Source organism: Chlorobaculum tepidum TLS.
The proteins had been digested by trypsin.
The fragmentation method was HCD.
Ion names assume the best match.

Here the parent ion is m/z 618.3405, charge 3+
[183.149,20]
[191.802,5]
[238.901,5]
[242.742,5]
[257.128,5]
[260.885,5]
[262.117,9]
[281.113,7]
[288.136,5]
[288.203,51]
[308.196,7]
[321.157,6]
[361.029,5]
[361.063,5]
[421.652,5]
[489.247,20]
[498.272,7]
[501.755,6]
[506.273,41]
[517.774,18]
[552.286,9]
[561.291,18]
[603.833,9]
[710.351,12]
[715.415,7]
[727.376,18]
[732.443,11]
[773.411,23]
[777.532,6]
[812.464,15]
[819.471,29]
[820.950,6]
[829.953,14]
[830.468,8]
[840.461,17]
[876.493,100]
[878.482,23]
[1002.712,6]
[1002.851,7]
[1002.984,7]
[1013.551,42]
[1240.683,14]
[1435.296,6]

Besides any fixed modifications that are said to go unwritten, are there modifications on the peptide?
None to report.

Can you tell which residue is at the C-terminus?
R, that is, arginine.

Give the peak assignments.
262.12 (internal FN), 308.20 (b3), 321.16 (y2-NH3), 489.25 (y4-NH3), 498.27 (y9-H2O 2+), 506.27 (y4), 517.77 (b10 2+), 552.29 (b11-H2O 2+), 561.29 (b11 2+), 710.35 (b7-NH3), 715.42 (y6-NH3), 727.38 (b7), 732.44 (y6), 773.41 (y14 2+), 812.46 (a8), 819.47 (y7), 820.95 (y15-H2O 2+), 829.95 (y15 2+), 840.46 (b8), 876.49 (y8), 878.48 (y16 2+), 1013.55 (y9), 1240.68 (y11)

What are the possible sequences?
{"PPLGTFNLHGSLLPAYR": 0.99}

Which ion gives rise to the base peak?
m/z 876.493 = y8; the last 8 residues (GSLLPAYR), charge 1+.

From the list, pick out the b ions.
b3, b7, b8, b10 and b11.

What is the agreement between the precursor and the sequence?
theoretical_mz=618.3405; error=+0.1 ppm.